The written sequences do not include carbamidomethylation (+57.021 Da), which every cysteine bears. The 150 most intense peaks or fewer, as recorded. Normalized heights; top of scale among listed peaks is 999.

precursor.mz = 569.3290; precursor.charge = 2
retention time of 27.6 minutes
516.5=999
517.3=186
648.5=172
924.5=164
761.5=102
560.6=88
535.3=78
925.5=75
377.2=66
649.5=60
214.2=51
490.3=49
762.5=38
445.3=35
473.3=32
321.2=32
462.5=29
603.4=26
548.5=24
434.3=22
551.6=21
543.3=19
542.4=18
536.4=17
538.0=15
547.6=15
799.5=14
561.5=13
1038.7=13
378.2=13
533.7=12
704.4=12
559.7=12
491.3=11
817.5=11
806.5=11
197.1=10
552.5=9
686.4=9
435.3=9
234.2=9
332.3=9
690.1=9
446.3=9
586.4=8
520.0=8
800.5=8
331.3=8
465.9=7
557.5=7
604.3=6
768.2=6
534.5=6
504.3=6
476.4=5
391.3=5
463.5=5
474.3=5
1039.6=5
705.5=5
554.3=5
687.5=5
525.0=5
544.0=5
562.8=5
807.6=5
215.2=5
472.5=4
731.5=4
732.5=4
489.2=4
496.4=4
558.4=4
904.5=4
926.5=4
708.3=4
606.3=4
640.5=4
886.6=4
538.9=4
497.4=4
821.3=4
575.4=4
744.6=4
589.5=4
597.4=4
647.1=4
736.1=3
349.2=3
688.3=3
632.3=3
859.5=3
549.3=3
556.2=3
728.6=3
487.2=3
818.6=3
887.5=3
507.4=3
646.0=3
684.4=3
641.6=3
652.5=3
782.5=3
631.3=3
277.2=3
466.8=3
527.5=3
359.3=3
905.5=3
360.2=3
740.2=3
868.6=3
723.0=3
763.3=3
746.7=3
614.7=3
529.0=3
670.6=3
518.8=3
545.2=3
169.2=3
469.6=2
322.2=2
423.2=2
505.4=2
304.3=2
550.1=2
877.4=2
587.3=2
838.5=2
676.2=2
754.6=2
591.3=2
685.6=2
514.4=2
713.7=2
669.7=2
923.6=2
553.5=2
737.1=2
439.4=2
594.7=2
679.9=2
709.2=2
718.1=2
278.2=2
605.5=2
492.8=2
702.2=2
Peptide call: VNYIITISSK
Probability correct: 99%
Next best: none in contention
Calculated monoisotopic mass: 1136.6441 Da | Mass error: -0.6 ppm | Explained intensity: 37% | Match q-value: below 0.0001 | Residues the ladder does not order: V1-N2, S8-K10
Explained peaks:
b2	214.2
y3	321.2
b3	377.2
b3 iso1	378.2
y4	434.3
b4-NH3	473.3
b4-NH3 iso1	474.3
b4	490.3
b4 iso1	491.3
y5	535.3
y5 iso1	536.4
precursor-H2O++	560.6
b5	603.4
b5 iso1	604.3
y6	648.5
y6 iso1	649.5
y7	761.5
y7 iso1	762.5
y8	924.5
y8 iso1	925.5

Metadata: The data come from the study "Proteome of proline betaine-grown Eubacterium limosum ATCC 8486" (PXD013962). This sample is of Eubacterium limosum origin. Experimental condition: strain: ATCC 8486; material: cells; medium: defined medium with 50 mM proline betaine; treatment: growth substrate proline betaine. For digestion, trypsin was used. The mass spectrometer was Orbitrap Fusion. Low-resolution MS/MS; allow 0.5 m/z on fragment masses.